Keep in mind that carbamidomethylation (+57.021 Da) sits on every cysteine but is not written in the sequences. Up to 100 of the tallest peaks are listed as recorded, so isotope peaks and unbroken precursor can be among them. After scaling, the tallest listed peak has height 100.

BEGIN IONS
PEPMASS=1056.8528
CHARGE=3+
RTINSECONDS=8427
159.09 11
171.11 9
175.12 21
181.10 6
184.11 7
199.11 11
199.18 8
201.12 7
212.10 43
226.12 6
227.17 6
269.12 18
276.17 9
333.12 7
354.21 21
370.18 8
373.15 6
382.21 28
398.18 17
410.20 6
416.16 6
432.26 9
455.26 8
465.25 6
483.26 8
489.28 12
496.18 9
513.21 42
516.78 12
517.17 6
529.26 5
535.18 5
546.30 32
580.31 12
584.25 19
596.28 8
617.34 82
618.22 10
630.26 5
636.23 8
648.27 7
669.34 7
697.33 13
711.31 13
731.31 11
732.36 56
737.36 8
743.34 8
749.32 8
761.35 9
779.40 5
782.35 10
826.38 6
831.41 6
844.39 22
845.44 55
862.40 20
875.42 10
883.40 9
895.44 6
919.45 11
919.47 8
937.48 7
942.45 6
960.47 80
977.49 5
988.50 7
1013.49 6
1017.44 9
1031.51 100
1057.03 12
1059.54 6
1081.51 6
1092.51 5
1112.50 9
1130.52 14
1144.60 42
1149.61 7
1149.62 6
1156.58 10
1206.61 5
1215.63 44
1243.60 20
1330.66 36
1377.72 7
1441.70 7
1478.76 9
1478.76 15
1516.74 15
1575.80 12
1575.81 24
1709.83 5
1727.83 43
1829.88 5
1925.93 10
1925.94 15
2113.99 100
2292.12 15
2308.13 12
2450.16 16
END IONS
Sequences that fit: no reliable match
Precursor neutral mass: 3167.537 Da

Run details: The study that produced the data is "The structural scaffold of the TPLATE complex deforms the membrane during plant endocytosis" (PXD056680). Organism: Arabidopsis thaliana. The study determines the structure and flexibility of the plant TPLATE endocytic complex by integrative structural approaches including crosslinking mass spectrometry. Enzyme used for proteolysis: trypsin. The fragments were produced by HCD.